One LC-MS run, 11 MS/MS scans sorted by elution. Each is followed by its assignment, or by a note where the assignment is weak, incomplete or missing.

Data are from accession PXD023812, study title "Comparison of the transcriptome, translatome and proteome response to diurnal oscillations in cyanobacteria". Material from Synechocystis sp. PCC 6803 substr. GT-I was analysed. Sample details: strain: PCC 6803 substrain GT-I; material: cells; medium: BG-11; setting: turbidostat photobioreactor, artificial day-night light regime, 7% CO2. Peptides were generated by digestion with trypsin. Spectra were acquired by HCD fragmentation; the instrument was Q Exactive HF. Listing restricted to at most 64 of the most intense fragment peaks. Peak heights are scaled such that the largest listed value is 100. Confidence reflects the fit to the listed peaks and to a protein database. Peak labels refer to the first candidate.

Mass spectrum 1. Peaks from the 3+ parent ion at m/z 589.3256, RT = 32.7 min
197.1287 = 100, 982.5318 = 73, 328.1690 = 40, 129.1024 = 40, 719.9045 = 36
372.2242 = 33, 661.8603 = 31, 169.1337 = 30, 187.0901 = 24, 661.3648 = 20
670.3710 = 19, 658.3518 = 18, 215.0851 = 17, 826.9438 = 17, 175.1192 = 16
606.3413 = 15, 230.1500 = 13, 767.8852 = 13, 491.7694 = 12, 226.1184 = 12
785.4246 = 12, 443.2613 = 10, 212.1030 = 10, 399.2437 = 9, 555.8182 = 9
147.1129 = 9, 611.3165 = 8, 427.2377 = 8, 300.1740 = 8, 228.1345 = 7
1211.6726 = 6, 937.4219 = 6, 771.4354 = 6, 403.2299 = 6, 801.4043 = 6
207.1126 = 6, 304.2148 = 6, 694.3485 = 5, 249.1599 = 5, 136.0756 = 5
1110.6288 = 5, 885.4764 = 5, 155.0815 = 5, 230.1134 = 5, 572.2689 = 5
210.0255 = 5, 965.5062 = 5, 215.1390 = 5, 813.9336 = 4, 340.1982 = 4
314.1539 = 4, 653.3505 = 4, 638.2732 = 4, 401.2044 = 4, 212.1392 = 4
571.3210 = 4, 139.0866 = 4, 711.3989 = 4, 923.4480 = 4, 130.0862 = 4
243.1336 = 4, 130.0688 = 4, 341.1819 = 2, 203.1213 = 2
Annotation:
b2 197.1287
y9 982.5318
b3 328.1690
y1-H2O 129.1024
y13²⁺ 719.9045
y3 372.2242
y12-NH3²⁺ 661.8603
a2 169.1337
y12-H2O²⁺ 661.3648
y12²⁺ 670.3710
y6 658.3518
y11²⁺ 606.3413
internal TK 230.1500
y9²⁺ 491.7694
internal PQ 226.1184
y14²⁺ 785.4246
y4 443.2613
internal PN 212.1030
a4 399.2437
y10²⁺ 555.8182
y1 147.1129
internal PNLSQA 611.3165
b4 427.2377
a3 300.1740
internal VQ 228.1345
y11 1211.6726
y7 771.4354
y10 1110.6288
y8 885.4764
internal QT 230.1134
y9-NH3 965.5062
y15²⁺ 813.9336
internal KPN 340.1982
b12-H2O²⁺ 653.3505
internal TK-H2O 212.1392
y5 571.3210
y1-NH3 130.0862
Best candidate: [Delta:H(2)C(2)]-LGMVQTKPNLSQAPQK
Estimated confidence: fairly confident, 85%
Mods: an acetaldehyde adduct on the N-terminus; Monoisotopic mass: 1764.9556 Da; Explained intensity: 77%; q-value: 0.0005; Protein match: C4-dicarboxylase binding protein (dctP, P73589); Taxon: Synechocystis sp.; Precursor neutral mass: 1764.955 Da

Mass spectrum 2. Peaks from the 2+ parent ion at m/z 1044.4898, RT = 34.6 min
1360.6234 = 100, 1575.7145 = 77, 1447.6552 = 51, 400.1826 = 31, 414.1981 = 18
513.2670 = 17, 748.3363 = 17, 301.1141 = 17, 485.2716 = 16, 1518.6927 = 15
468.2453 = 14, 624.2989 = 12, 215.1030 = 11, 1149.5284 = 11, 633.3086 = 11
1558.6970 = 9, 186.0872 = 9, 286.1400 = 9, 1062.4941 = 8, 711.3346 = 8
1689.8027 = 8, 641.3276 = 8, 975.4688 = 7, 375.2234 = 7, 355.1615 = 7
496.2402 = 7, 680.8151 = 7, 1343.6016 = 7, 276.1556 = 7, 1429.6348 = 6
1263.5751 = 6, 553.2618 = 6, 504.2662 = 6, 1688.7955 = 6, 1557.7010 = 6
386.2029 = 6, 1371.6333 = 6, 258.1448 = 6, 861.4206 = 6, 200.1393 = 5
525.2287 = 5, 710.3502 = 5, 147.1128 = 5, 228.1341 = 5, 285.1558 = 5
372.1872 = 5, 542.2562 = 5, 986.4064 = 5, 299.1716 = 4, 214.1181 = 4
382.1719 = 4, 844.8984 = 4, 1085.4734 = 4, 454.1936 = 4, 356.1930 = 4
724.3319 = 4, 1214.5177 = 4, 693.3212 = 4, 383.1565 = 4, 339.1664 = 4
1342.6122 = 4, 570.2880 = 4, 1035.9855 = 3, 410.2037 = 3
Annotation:
y12 1360.6234
y15 1575.7145
y13 1447.6552
b4 400.1826
internal N[Deamidated]ANI 414.1981
b5 513.2670
y6 748.3363
internal N[Deamidated]AN 301.1141
a5 485.2716
y14 1518.6927
b7-NH3 624.2989
b2 215.1030
y10 1149.5284
y5 633.3086
y15-NH3 1558.6970
internal AN 186.0872
b3 286.1400
y9 1062.4941
b8-NH3 711.3346
y16+i 1689.8027
b7 641.3276
y8 975.4688
y3 375.2234
b5-NH3 496.2402
y12²⁺ 680.8151
y12-NH3 1343.6016
y2 276.1556
y13-H2O 1429.6348
y11 1263.5751
b6-NH3 553.2618
y4 504.2662
y16 1688.7955
y15-H2O 1557.7010
a3 258.1448
y7 861.4206
internal NI-CO 200.1393
b8-H2O 710.3502
y1 147.1128
internal NI 228.1341
internal NIG 285.1558
a4 372.1872
internal ANI 299.1716
b4-H2O 382.1719
y16²⁺ 844.8984
internal ANIG 356.1930
y13²⁺ 724.3319
b4-NH3 383.1565
y12-H2O 1342.6122
b6 570.2880
prec-NH3²⁺ 1035.9855
Best candidate: VN[Deamidated]ANIGASPNSSNIDEEVEK
Estimated confidence: fairly confident, 95%
Mods: deamidation on N2; Chemical formula: C85H138N24O37; Monoisotopic mass: 2086.9655 Da; Explained intensity: 89%; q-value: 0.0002; Protein match: Phosphomethylpyrimidine synthase (thiC, Q55894); Taxon: Synechocystis sp.; Precursor neutral mass: 2086.965 Da

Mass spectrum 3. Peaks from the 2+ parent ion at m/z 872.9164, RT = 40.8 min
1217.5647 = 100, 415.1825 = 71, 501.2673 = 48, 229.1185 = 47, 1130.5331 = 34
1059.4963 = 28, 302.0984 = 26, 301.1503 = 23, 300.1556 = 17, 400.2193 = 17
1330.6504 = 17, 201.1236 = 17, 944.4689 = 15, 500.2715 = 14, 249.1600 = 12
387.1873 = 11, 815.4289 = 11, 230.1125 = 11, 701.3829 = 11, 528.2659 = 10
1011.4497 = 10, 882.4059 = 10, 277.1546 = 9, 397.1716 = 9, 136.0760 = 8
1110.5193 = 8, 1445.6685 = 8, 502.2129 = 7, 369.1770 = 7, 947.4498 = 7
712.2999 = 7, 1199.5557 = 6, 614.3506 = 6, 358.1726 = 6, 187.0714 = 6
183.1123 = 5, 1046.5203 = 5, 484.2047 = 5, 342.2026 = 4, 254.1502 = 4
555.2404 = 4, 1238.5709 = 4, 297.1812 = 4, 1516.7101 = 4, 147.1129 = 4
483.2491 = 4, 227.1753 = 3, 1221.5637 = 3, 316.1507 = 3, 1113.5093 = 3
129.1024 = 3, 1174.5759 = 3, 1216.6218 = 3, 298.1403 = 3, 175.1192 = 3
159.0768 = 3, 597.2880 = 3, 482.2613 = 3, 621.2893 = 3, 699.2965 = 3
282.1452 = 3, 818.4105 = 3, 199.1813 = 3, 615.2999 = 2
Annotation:
y12 1217.5647
b4 415.1825
y5 501.2673
b2 229.1185
y11 1130.5331
y10 1059.4963
internal DAD 302.0984
y3 301.1503
b3 300.1556
y4 400.2193
y13 1330.6504
a2 201.1236
y9 944.4689
a5 500.2715
a4 387.1873
y8 815.4289
y7 701.3829
b5 528.2659
b4-H2O 397.1716
y14 1445.6685
y12-H2O 1199.5557
y6 614.3506
internal DA 187.0714
y15 1516.7101
y1 147.1129
internal DIS 316.1507
y11-NH3 1113.5093
y1-H2O 129.1024
internal TVN[Ammonia-loss] 298.1403
internal SA 159.0768
b6-H2O 597.2880
b3-H2O 282.1452
b6 615.2999
Best candidate: LDADISADENSITVN[Ammonia-loss]GK
Estimated confidence: leaning, 75%
Precursor neutral mass: 1743.818 Da

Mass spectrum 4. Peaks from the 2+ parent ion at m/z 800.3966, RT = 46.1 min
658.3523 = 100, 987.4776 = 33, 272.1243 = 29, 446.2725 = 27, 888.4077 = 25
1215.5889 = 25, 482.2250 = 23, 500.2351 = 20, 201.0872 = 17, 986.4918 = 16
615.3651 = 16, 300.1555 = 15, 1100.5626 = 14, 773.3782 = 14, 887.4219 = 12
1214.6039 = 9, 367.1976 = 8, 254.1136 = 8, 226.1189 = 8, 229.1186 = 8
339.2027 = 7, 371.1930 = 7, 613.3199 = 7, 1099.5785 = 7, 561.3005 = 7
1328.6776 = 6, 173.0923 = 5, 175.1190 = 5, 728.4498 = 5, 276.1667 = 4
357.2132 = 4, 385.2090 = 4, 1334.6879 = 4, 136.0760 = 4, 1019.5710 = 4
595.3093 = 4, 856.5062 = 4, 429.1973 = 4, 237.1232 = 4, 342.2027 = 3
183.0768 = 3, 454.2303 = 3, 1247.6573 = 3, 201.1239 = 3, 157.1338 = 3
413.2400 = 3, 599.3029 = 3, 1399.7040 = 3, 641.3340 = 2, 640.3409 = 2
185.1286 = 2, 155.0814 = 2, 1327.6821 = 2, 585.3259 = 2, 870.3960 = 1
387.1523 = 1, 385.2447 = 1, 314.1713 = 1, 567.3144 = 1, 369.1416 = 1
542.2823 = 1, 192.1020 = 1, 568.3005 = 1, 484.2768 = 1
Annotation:
y6 658.3523
y9 987.4776
b3 272.1243
y4 446.2725
y8 888.4077
y11 1215.5889
b5-H2O 482.2250
b5 500.2351
b2 201.0872
internal ALD 300.1555
y10 1100.5626
y7 773.3782
b4-H2O 367.1976
b3-H2O 254.1136
internal LD 229.1186
internal AALD 371.1930
b6 613.3199
y5 561.3005
y12 1328.6776
a2 173.0923
y1 175.1190
y2 276.1667
a4 357.2132
b4 385.2090
b6-H2O 595.3093
internal LDI 342.2027
b2-H2O 183.0768
internal LD-CO 201.1239
internal AL-CO 157.1338
internal ALDI 413.2400
y13 1399.7040
y6-H2O 640.3409
internal AL 185.1286
a6 585.3259
y8-H2O 870.3960
Best candidate: EAALDIVN[Deamidated]DPN[Deamidated]GITR
Estimated confidence: fairly confident, 95%
Mods: deamidation on N8 and deamidation on N11; Chemical formula: C67H110N18O27; Monoisotopic mass: 1598.7788 Da; Explained intensity: 77%; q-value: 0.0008; Protein match: C-phycocyanin beta subunit (cpcB, Q54714); Taxon: Synechocystis sp.; Precursor neutral mass: 1598.779 Da

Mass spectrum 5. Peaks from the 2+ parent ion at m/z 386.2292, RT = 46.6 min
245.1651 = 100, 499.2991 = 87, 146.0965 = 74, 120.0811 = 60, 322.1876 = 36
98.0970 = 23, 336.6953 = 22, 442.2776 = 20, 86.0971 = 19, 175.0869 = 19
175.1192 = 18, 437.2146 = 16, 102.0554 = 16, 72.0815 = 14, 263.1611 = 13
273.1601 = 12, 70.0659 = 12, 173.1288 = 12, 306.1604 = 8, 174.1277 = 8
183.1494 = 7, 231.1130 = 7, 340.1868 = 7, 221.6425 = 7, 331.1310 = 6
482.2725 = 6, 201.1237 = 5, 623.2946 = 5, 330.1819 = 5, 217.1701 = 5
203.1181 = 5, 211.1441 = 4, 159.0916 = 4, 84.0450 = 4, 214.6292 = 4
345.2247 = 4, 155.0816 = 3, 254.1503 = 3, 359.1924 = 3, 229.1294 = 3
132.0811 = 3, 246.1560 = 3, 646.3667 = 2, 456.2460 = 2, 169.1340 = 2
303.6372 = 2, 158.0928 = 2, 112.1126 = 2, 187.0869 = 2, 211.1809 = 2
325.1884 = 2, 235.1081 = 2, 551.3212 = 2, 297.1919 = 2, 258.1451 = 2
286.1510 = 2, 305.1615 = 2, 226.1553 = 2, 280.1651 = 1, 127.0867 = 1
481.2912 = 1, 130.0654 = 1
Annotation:
a2 245.1651
y5 499.2991
imm(F) 120.0811
a1 98.0970
y4 442.2776
y1 175.1192
imm(V) 72.0815
b2 273.1601
imm(P) 70.0659
y4²⁺ 221.6425
y5-NH3 482.2725
b3 330.1819
y3 345.2247
internal GP 155.0816
internal GPV 254.1503
y2-NH3 229.1294
y2 246.1560
y6 646.3667
y1-NH3 158.0928
internal GPVA 325.1884
internal GP-CO 127.0867
Best candidate: [Delta:H(2)C(2)]-VFGPVAR
Estimated confidence: fairly confident, 85%
Mods: an acetaldehyde adduct on the N-terminus; Monoisotopic mass: 770.4439 Da; Explained intensity: 53%; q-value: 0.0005; Protein match: Large ribosomal subunit protein uL14 (rplN, P73310); Taxon: Synechocystis sp.; Precursor neutral mass: 770.444 Da

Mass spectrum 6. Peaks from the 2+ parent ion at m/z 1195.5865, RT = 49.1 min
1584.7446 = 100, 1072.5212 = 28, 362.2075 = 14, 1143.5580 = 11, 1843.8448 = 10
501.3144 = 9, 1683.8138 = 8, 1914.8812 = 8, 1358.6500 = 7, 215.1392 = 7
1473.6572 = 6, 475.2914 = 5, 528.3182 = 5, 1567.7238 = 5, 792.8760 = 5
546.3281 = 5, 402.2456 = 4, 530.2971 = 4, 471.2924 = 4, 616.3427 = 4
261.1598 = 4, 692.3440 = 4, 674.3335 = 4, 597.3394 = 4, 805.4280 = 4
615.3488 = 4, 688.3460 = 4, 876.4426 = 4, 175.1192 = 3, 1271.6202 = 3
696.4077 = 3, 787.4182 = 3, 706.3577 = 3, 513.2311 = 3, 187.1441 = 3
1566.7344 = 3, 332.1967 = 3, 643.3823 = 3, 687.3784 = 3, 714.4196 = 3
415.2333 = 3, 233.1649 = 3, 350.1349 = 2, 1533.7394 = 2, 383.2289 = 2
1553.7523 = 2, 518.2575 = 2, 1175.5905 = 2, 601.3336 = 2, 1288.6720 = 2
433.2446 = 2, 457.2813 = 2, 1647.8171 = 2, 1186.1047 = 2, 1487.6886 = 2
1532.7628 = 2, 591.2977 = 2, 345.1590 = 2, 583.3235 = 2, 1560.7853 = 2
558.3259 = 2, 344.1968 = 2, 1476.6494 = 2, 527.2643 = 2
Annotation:
y14 1584.7446
y9 1072.5212
b3 362.2075
y10 1143.5580
y16 1843.8448
y4 501.3144
y15 1683.8138
y17 1914.8812
y12 1358.6500
b2 215.1392
b4 475.2914
b5-H2O 528.3182
y14-NH3 1567.7238
y14²⁺ 792.8760
b5 546.3281
y3 402.2456
y5 616.3427
internal IF 261.1598
b7 805.4280
b6-H2O 688.3460
y1 175.1192
y11 1271.6202
b7-H2O 787.4182
b6 706.3577
internal PESQA 513.2311
a2 187.1441
y14-H2O 1566.7344
internal FIA 332.1967
y6 687.3784
internal IF-CO 233.1649
b4-H2O 457.2813
y13 1487.6886
internal IAC[Carbamidomethyl] 345.1590
b3-H2O 344.1968
Best candidate: TIFIAC[Carbamidomethyl]VPESQAPC[Carbamidomethyl]QADVNIR at M+1
Estimated confidence: confident, 99%
Mods: carbamidomethylation on C6 and carbamidomethylation on C14; Chemical formula: C102H165N29O33S2; Monoisotopic mass: 2388.1566 Da; Explained intensity: 78%; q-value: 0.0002; Protein match: N-acetylmuramic acid 6-phosphate etherase (murQ, P73585); Taxon: Synechocystis sp.; Precursor neutral mass: 2389.158 Da (M+1 peak)

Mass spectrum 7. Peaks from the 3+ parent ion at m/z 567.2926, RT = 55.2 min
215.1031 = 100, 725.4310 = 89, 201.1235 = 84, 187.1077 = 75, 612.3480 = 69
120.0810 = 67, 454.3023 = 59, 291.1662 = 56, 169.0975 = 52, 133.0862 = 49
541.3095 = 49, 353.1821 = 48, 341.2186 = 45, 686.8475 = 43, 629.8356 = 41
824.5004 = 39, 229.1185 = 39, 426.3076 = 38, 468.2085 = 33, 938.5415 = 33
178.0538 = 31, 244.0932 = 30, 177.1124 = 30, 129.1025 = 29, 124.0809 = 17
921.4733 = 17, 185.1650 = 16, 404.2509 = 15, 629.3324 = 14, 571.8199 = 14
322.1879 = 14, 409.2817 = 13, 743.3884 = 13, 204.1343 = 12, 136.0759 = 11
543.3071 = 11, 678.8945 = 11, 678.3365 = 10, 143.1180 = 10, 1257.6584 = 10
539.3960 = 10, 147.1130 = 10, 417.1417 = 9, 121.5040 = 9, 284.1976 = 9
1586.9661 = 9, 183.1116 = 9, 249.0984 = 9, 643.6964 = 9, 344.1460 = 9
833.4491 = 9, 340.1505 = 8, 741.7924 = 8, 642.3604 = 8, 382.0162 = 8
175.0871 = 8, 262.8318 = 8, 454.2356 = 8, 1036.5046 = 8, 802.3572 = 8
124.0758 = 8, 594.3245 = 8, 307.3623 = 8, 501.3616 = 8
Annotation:
b2 215.1031
y7 725.4310
internal IS 201.1235
a2 187.1077
y6 612.3480
imm(F) 120.0810
y3 291.1662
y5 541.3095
y13²⁺ 686.8475
y8 824.5004
internal DL 229.1185
y9 938.5415
y1-H2O 129.1025
y4 404.2509
y12²⁺ 629.3324
y11²⁺ 571.8199
internal LAH 322.1879
y14²⁺ 743.3884
y2 204.1343
y10²⁺ 543.3071
y13-NH3²⁺ 678.3365
y12 1257.6584
y1 147.1130
internal VLA 284.1976
internal IS-H2O 183.1116
internal DLD 344.1460
Best candidate: VDLDN[Deamidated]GFNVLAHISGK
Estimated confidence: confident, 99%
Mods: deamidation on N5; Chemical formula: C75H118N20O25; Monoisotopic mass: 1698.8577 Da; Explained intensity: 56%; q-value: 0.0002; Protein match: Translation initiation factor IF-1 (infA, P73301); Taxon: Synechocystis sp.; Precursor neutral mass: 1698.856 Da

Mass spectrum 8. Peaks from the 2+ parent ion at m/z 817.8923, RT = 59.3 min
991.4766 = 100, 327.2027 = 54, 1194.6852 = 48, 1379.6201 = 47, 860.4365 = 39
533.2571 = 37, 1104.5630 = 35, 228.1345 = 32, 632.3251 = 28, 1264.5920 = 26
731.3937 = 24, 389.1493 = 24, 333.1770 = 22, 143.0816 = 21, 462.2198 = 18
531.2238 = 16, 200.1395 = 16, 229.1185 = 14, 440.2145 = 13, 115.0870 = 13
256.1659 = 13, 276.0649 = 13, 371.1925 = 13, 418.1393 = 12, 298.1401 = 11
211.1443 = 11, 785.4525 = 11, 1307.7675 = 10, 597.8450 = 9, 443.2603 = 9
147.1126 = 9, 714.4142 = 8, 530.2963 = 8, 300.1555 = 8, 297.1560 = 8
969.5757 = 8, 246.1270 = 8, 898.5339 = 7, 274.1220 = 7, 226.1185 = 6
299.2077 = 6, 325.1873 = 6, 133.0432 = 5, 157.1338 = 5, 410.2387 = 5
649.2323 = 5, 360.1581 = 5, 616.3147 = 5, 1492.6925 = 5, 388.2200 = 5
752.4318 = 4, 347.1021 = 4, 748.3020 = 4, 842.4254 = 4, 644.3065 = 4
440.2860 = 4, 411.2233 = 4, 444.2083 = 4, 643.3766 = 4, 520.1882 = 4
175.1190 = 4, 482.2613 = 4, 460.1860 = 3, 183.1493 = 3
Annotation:
y9 991.4766
y12 1379.6201
y8 860.4365
y5 533.2571
y10 1104.5630
y6 632.3251
y11 1264.5920
y7 731.3937
internal IDC[Carbamidomethyl] 389.1493
y3 333.1770
b2 143.0816
y4 462.2198
b5 531.2238
internal ID 229.1185
a2 115.0870
b3 256.1659
internal DC[Carbamidomethyl] 276.0649
b4 371.1925
y1 147.1126
internal AID 300.1555
internal C[Carbamidomethyl]I-CO 246.1270
internal C[Carbamidomethyl]I 274.1220
imm(C(cam)) 133.0432
internal MEV 360.1581
a6 616.3147
y13 1492.6925
y8-H2O 842.4254
b6 644.3065
y4-H2O 444.2083
internal DC[Carbamidomethyl]IM 520.1882
internal AIDC[Carbamidomethyl] 460.1860
Best candidate: AAIDC[Carbamidomethyl]IMEVVAEGEK
Estimated confidence: confident, 99%
Mods: carbamidomethylation on C5; Chemical formula: C68H115N17O25S2; Monoisotopic mass: 1633.7691 Da; Explained intensity: 62%; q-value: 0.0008; Protein match: DNA-binding protein HU (hup, P73418); Taxon: Synechocystis sp.; Precursor neutral mass: 1633.770 Da

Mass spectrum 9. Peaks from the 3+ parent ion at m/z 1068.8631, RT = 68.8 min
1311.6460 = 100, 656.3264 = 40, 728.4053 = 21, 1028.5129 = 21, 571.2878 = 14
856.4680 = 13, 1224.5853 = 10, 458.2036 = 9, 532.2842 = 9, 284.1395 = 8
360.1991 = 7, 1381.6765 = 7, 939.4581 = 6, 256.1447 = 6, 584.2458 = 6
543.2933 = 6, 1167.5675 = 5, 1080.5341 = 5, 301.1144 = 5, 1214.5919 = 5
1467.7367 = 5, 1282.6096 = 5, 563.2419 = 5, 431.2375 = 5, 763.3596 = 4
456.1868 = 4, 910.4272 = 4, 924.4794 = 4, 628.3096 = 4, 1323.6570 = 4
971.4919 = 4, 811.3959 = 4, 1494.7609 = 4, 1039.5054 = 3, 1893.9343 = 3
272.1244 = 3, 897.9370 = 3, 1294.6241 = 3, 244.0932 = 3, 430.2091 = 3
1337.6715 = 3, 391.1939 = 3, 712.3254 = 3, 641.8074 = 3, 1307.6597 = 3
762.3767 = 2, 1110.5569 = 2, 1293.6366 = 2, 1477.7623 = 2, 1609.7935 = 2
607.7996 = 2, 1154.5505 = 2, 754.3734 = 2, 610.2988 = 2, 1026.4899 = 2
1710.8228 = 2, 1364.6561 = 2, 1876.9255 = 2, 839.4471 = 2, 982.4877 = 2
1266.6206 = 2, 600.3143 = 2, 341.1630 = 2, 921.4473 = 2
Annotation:
y12 1311.6460
y12²⁺ 656.3264
y7 728.4053
y10 1028.5129
b5 571.2878
y8 856.4680
b4 458.2036
y5 532.2842
internal PW 284.1395
y3 360.1991
b13 1381.6765
b9 939.4581
internal PW-CO 256.1447
internal PWGDQ 584.2458
a5 543.2933
internal DQG 301.1144
y11 1214.5919
y14 1467.7367
b12 1282.6096
y4 431.2375
internal PWGD 456.1868
b6 628.3096
y9 971.4919
b14 1494.7609
b18 1893.9343
b3 272.1244
y12-NH3 1294.6241
internal DQ 244.0932
a4 430.2091
y12-H2O 1293.6366
b15 1609.7935
y11²⁺ 607.7996
b11 1154.5505
b6-H2O 610.2988
b10 1026.4899
y16 1710.8228
b13-NH3 1364.6561
b18-NH3 1876.9255
a6 600.3143
internal PWG 341.1630
b9-H2O 921.4473
Best candidate: N[Deamidated]GVWLGPDVSQQVLDQGVPWGDQPVTAGQR
Estimated confidence: confident, 98%
Mods: deamidation on N1; Chemical formula: C141H214N40O46; Monoisotopic mass: 3203.5636 Da; Explained intensity: 82%; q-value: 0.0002; Protein match: D-alanine--D-alanine ligase (ddl, P73632); Taxon: Synechocystis sp.; Precursor neutral mass: 3203.567 Da

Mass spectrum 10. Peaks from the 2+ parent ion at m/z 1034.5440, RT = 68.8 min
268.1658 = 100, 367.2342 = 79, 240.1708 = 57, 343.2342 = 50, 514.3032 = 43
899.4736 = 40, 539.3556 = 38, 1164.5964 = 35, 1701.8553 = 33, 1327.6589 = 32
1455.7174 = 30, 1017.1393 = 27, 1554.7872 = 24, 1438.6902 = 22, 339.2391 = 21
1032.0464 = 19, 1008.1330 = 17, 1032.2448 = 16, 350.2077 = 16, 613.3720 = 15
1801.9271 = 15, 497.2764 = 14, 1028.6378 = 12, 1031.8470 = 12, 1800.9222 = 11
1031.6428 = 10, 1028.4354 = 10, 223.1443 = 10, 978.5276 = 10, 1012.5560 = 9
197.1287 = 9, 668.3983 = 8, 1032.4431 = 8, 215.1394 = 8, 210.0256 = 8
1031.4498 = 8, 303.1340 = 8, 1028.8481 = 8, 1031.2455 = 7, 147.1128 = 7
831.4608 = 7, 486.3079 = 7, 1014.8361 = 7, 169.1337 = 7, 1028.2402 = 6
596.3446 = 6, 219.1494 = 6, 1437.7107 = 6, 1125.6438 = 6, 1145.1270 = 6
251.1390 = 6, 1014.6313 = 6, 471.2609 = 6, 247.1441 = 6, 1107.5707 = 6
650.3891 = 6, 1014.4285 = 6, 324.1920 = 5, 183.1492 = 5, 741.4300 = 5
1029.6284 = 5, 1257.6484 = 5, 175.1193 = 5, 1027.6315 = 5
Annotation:
b2 268.1658
b3 367.2342
a2 240.1708
y3 343.2342
b4 514.3032
y5 539.3556
y10 1164.5964
y14 1701.8553
y11 1327.6589
y12 1455.7174
y13 1554.7872
y12-NH3 1438.6902
a3 339.2391
b3-NH3 350.2077
b5 613.3720
y15+i 1801.9271
b4-NH3 497.2764
y15 1800.9222
y8 978.5276
internal PV 197.1287
y6 668.3983
y1 147.1128
y7 831.4608
a4 486.3079
internal PV-CO 169.1337
b5-NH3 596.3446
internal VF-CO 219.1494
y12-H2O 1437.7107
b2-NH3 251.1390
internal VF 247.1441
y9 1107.5707
y6-H2O 650.3891
b6 741.4300
Best candidate: [Delta:H(2)C(2)]-QLVFVQYGEFYEPVPVK
Estimated confidence: leaning, 80%
Precursor neutral mass: 2067.073 Da

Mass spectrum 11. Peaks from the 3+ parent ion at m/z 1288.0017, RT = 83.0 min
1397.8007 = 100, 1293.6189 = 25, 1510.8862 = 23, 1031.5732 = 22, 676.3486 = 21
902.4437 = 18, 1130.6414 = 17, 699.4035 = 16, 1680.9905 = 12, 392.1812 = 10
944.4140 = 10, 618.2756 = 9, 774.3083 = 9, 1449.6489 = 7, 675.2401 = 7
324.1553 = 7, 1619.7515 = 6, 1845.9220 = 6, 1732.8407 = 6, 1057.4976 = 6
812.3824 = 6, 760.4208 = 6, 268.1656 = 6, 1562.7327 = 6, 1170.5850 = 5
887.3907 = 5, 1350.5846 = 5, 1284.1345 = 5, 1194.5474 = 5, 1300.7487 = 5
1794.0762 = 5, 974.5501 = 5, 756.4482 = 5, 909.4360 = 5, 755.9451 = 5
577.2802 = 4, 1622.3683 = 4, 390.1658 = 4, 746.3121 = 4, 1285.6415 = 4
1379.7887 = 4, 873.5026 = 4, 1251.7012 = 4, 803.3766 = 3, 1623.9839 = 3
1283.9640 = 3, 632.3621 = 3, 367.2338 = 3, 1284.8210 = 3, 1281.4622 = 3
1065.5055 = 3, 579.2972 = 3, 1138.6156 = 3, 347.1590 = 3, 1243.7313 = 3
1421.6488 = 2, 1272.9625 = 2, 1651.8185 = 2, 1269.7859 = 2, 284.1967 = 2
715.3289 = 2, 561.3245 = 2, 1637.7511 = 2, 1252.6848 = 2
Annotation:
y14 1397.8007
b12 1293.6189
y15 1510.8862
y10 1031.5732
y11 1130.6414
y14²⁺ 699.4035
y17 1680.9905
b3 392.1812
b5 618.2756
internal PEP 324.1553
b7 812.3824
y7 760.4208
internal LPG 268.1656
b11 1194.5474
y13 1300.7487
y18 1794.0762
y9 974.5501
y15²⁺+i 756.4482
b8 909.4360
y15²⁺ 755.9451
internal PPPPGM 577.2802
internal YPE 390.1658
y14-H2O 1379.7887
y8 873.5026
y6 632.3621
internal PGIV 367.2338
internal PPPGMV 579.2972
y12 1243.7313
internal LGI 284.1967
b6 715.3289
y5 561.3245
Best candidate: DLYPEPPPPGMVPSC[Carbamidomethyl]SEGGVLGILPGIVGTIQATEALK at M+2
Estimated confidence: confident, 99%
Mods: carbamidomethylation on C15; Chemical formula: C173H279N41O54S2; Monoisotopic mass: 3858.9787 Da; Explained intensity: 64%; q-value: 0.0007; Protein match: Probable adenylyltransferase/sulfurtransferase MoeZ (moeB, P74344); Taxon: Synechocystis sp.; Precursor neutral mass: 3860.983 Da (M+2 peak)